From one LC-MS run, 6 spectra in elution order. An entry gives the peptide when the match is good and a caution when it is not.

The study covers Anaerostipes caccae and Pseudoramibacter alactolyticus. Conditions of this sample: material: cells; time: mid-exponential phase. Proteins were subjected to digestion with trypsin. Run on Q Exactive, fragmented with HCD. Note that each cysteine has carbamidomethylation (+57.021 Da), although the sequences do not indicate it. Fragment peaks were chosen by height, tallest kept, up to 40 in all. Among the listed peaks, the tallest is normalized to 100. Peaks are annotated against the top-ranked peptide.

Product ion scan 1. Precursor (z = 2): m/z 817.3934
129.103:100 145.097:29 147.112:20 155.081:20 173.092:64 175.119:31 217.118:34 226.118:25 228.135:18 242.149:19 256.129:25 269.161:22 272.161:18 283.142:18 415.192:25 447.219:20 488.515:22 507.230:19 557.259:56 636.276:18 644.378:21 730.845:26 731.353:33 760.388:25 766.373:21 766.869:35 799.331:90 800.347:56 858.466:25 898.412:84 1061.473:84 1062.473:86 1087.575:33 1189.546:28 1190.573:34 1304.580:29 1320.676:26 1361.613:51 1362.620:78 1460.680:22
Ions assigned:
175.119 → y1+ +R
507.230 → y4+ +NMS
636.276 → y5+ +E
799.331 → y6+ +Y
898.412 → y7+ +V
1061.473 → y8+ +Y
1304.580 → y10+ +DK
1361.613 → y11+ +G
1460.680 → y12+ +V
730.845 → y12++
173.092 → b2+ +TA
272.161 → b3+ +V
155.081 → b2-H2O+
145.097 → a2+
228.135 → internal AVG
731.353 → y12++ isotope
1062.473 → y8+ isotope
1362.620 → y11+ isotope
Interpretation: TAVGDKYVYENMSR selected as M+1 - near certain, 99%

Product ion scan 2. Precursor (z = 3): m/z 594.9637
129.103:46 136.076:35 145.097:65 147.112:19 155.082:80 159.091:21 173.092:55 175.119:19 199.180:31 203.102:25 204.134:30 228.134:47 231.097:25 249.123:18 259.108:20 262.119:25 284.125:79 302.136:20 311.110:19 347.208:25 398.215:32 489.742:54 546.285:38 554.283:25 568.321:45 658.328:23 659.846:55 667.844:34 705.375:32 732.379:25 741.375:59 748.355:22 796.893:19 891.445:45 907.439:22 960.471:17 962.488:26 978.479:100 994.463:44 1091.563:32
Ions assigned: no ion series assigned
Interpretation: no confident match

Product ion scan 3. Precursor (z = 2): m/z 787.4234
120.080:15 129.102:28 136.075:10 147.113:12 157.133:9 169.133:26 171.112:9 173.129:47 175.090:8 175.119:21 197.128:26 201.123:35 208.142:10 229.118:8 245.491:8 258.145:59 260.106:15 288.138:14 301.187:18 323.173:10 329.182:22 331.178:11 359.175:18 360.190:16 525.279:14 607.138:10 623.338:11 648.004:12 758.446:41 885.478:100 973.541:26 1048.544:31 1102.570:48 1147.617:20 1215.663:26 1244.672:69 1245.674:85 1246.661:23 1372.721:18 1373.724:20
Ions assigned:
175.119 → y1+ +R
885.478 → y8+
1048.544 → y9+ +Y
1147.617 → y10+ +V
1244.672 → y11+ +P
1372.721 → y13+ +GA
201.123 → b2+ +TV
258.145 → b3+ +G
329.182 → b4+ +A
173.129 → a2+
301.187 → a4+
169.133 → internal PV-CO
171.112 → internal IG
197.128 → internal PV
229.118 → internal ID
360.190 → internal PVY
136.075 → Imm-Y
1245.674 → y11+ isotope
1373.724 → y13+ isotope
Interpretation: TVGAPVYPTNIGIDR selected as M+1 - near certain, 99%

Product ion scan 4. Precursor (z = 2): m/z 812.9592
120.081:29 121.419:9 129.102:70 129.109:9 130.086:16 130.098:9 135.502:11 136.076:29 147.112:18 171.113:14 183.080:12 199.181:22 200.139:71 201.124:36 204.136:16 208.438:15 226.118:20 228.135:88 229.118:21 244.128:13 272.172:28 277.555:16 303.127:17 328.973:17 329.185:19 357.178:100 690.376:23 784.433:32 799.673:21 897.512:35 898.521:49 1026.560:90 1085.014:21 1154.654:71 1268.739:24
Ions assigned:
272.172 → y2+ +PR
784.433 → y7+
897.512 → y8+ +L
1026.560 → y9+ +E
1154.654 → y10+ +K
228.135 → b2+ +NI
357.178 → b3+ +E
690.376 → y12-NH3++
200.139 → a2+
329.185 → a3+
898.521 → y8+ isotope
Interpretation: NIEIKELEAAQLPR selected as M+1 - near certain, 99%

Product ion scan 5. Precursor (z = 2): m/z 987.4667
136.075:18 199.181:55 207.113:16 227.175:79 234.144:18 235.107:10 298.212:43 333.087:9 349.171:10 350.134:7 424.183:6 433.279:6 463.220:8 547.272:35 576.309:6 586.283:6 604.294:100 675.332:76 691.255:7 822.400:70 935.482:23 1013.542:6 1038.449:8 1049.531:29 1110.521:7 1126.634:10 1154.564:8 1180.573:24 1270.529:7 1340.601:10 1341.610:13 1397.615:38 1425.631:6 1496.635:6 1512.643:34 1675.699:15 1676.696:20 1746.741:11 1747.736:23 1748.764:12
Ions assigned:
234.144 → y2+ +SK
349.171 → y3+ +D
547.272 → y5+ +PT
604.294 → y6+ +G
675.332 → y7+ +A
822.400 → y8+ +F
935.482 → y9+ +L
1049.531 → y10+ +N
1180.573 → y11+ +M
1340.601 → y12+ +C
1397.615 → y13+ +G
1512.643 → y14+ +D
1675.699 → y15+ +Y
1746.741 → y16+ +A
227.175 → b2+ +LL
298.212 → b3+ +A
576.309 → b5+ +YD
1038.449 → b9+
586.283 → y6-H2O+
199.181 → a2+
207.113 → internal AY-CO
235.107 → internal AY
333.087 → internal DGC
350.134 → internal AYD
463.220 → internal LAYD
136.075 → Imm-Y
1341.610 → y12+ isotope
1676.696 → y15+ isotope
1747.736 → y16+ isotope
Interpretation: LLAYDGCMNLFAGPTDSK selected as M+1 - near certain, 99%

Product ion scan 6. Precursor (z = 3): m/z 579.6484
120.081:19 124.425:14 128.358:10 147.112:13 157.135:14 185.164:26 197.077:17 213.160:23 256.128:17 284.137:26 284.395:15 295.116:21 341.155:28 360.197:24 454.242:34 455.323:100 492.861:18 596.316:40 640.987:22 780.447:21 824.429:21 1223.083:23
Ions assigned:
284.137 → y2+ +HQ
341.155 → y3+ +G
454.242 → y4+ +L
596.316 → y6+ +AA
824.429 → y8+ +VE
213.160 → b2+ +IV
185.164 → a2+
Interpretation: IVIADSIEAVEAALGHQ selected as M+1 - very likely, 90%